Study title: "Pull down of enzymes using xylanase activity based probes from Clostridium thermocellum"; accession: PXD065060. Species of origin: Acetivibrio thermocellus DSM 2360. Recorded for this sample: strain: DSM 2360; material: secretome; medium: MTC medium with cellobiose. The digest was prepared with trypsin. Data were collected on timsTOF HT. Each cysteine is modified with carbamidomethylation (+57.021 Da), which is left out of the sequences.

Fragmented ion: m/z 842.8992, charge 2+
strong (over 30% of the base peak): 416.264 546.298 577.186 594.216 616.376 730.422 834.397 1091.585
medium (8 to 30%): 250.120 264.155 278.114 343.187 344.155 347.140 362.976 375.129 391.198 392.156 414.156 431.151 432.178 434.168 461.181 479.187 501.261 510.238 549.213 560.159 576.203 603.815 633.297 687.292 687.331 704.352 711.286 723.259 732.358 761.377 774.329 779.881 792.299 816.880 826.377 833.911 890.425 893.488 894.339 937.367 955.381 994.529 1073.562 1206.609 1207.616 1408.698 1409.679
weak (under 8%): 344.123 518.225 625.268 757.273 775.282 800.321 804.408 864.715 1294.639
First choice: YNNSDPTYNSILQR
How sure: almost certain, 99%
PTMs: none
Elemental formula: C72H109N21O26
Theoretical neutral mass: 1683.7853 Da
Precursor mass error: -0.8 ppm
Intensity explained: 66%
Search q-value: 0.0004
Protein's organism: Acetivibrio thermocellus
Observed mass: 1683.784 Da
Cleavage: one end was not made by the enzyme
Stretches of unproven order: S10-I11, L12-R14
Annotated peaks: [(416.264, "y3"), (616.376, "y5"), (730.422, "y6"), (893.488, "y7"), (994.529, "y8"), (1091.585, "y9"), (546.298, "y9^2+"), (1206.609, "y10"), (603.815, "y10^2+"), (704.352, "y12^2+"), (761.377, "y13^2+"), (278.114, "b2"), (392.156, "b3"), (479.187, "b4"), (594.216, "b5"), (955.381, "b8"), (1073.562, "y9-H2O"), (375.129, "b3-NH3"), (461.181, "b4-H2O"), (576.203, "b5-H2O"), (577.186, "b5-NH3"), (775.282, "b7-NH3"), (937.367, "b8-H2O"), (250.120, "a2"), (834.397, "precursor-NH3^2+"), (431.151, "internal NNSD"), (1207.616, "y10 13C")]